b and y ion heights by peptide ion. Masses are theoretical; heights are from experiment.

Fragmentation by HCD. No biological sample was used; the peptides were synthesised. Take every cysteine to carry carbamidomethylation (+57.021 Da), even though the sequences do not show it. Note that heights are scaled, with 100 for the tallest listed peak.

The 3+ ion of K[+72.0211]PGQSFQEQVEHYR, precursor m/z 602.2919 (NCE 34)
175.1190 56 [y1] / 238.1242 12 [y3++] / 285.6477 2 [b5++] / 298.1761 23 [b2] /
302.6455 2 [y4++] / 338.1823 38 [y2] / 352.1797 5 [y5++] / 355.1976 13 [b3] /
359.1819 5 [b6++] / 416.2090 3 [y6++] / 423.2112 2 [b7++] / 475.2412 66 [y3] /
480.7303 3 [y7++] / 483.2562 27 [b4] / 487.7325 4 [b8++] / 544.7596 3 [y8++] /
570.2882 40 [b5] / 604.2838 100 [y4] / 618.2938 8 [y9++] / 661.8098 17 [y10++] /
703.3522 86 [y5] / 717.3566 26 [b6] / 725.8391 4 [y11++] / 754.3499 29 [y12++] /
802.8762 60 [y13++] / 831.4108 65 [y6] / 845.4152 24 [b7] / 960.4534 69 [y7] /
974.4578 16 [b8] / 1088.5120 33 [y8] / 1102.5164 9 [b9] / 1201.5848 2 [b10] /
1235.5803 17 [y9] / 1322.6124 24 [y10] / 1507.6924 4 [y12]

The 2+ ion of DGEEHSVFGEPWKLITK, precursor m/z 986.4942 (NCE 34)
147.1128 45 [y1] / 173.0557 8 [b2] / 248.1605 74 [y2] / 302.0983 21 [b3] /
361.2445 47 [y3] / 431.1409 6 [b4] / 474.3286 42 [y4] / 544.2200 8 [b10++] /
568.1998 77 [b5] / 592.7463 7 [b11++] / 602.4236 30 [y5] / 655.2318 95 [b6] /
754.3002 54 [b7] / 771.4274 18 [y13++] / 806.3755 48 [b14++] / 885.5557 58 [y7] /
901.3687 42 [b8] / 928.9807 14 [y16++] / 958.3901 19 [b9] / 1071.6198 23 [y9] /
1087.4327 100 [b10] / 1218.6881 32 [y10] / 1370.5648 14 [b12] / 1404.7886 21 [y12]

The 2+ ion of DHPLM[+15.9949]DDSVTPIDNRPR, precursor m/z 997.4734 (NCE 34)
175.1190 100 [y1] / 253.0931 40 [b2] / 272.1717 18 [y2] / 542.3157 100 [y4] /
871.4305 22 [y15++] / 939.9600 26 [y16++] / 1154.6277 24 [y10] / 1269.6545 19 [y11]

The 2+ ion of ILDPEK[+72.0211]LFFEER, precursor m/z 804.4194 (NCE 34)
175.1190 32 [y1] / 227.1754 21 [b2] / 304.1616 22 [y2] / 342.2024 14 [b3] /
433.2041 10 [y3] / 580.2725 21 [y4] / 633.8219 27 [y9++] / 727.3409 51 [y5] /
768.4138 4 [b6] / 840.4250 54 [y6] / 1040.5411 43 [y7] / 1169.5837 21 [y8] /
1266.6365 100 [y9] / 1381.6635 38 [y10] / 1494.7474 5 [y11]